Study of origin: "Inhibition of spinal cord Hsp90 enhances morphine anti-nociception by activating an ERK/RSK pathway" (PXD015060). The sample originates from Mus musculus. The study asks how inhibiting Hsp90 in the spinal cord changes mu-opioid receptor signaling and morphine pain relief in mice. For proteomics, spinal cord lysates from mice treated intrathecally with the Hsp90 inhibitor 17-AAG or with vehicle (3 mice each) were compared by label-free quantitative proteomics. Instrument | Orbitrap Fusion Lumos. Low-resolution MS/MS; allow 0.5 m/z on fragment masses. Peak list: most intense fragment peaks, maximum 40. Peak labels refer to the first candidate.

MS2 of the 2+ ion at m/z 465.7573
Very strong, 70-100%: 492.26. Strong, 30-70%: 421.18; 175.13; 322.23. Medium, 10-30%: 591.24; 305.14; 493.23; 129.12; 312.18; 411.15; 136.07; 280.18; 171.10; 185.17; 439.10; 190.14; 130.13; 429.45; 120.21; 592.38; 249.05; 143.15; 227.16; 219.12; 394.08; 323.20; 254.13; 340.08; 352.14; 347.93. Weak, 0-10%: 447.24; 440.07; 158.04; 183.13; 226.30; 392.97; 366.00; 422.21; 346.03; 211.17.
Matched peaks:
m/z 492.26: y4
m/z 421.18: y3
m/z 175.13: y1
m/z 322.23: y2
m/z 591.24: y5 or b6-H2O
m/z 305.14: y2-NH3
m/z 312.18: a3
m/z 439.10: b4
m/z 120.21: immonium F
m/z 227.16: b2
m/z 340.08: b3
m/z 158.04: y1-NH3
m/z 422.21: y3 iso1
First choice: (pyro)-QDIVAVFR
P(correct): 0.99
Alternatives: n/a
Mods: cyclisation to pyroglutamate on the N-terminus
Precursor mass error: +3.2 ppm
Protein match: Large ribosomal subunit protein uL10m (Mrpl10, Q3TBW2)
Location: 84-91
Neutral mass: 929.500 Da